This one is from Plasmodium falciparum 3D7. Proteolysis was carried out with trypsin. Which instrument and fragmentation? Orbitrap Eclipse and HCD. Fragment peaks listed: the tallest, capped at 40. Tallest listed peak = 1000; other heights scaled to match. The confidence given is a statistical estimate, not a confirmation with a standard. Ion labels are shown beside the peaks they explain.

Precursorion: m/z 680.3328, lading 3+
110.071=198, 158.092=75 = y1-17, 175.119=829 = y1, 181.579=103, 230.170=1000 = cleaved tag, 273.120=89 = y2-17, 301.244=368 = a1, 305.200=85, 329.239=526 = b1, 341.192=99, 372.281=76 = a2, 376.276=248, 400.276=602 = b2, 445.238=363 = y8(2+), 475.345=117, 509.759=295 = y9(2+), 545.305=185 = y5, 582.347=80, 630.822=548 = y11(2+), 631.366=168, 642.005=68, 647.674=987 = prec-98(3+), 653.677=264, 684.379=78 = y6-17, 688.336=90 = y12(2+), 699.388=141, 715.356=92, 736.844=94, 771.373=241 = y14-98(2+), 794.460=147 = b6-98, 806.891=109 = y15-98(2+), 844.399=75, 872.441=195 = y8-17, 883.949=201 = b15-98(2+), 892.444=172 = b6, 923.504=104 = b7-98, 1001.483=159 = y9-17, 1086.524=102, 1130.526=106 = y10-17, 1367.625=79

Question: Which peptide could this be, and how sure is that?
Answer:
1. [+229.1629]-VAPS[+79.9663]DIEEGMRVGVDR: 0.99

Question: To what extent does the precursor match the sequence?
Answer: With a calculated m/z of 680.3325, the error comes to +0.4 ppm.